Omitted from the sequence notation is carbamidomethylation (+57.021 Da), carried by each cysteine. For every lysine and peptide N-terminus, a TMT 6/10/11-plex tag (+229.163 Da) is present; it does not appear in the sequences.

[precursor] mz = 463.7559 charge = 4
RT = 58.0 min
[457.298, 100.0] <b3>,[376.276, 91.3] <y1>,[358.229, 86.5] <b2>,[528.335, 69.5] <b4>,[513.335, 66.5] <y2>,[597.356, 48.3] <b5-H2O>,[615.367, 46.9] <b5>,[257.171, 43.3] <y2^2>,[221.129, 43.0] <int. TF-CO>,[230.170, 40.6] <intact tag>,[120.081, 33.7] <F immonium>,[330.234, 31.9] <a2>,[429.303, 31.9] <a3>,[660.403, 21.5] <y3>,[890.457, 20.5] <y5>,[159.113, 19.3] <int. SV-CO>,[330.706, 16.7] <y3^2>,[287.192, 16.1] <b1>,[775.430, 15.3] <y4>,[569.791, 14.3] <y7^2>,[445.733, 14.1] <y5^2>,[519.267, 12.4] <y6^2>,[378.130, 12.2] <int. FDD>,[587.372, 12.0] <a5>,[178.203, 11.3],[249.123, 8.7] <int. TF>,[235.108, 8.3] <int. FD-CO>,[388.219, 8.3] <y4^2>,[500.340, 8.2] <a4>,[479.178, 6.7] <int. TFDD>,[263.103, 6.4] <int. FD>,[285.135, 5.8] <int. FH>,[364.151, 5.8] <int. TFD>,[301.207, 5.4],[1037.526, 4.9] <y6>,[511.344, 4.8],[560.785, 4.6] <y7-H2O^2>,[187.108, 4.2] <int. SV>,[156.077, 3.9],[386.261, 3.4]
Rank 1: GAVASVTFDDFHK, 99%
Modified residues: only the fixed ones | Molecular formula: C79[13C]8H132N18[15N]2O24 | Cleavages seen: 12 of 12 | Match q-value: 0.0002 | Organism: Mus musculus | Measured neutral mass: 1850.994 Da

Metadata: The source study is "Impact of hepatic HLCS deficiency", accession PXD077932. Species of origin: Mus musculus. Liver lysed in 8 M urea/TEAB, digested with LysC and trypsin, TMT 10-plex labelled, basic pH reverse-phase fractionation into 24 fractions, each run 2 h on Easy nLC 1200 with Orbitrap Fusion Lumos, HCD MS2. Sample details: run type: fraction series; material: liver; genotype: Hlcs floxed; time: 24 h fasted; tmt mix: eGFP-injected control and iCre-injected Hlcs liver knockout; fraction: 6. The peptides come from proteins digested with trypsin. Spectra were recorded on Orbitrap Fusion Lumos using HCD fragmentation.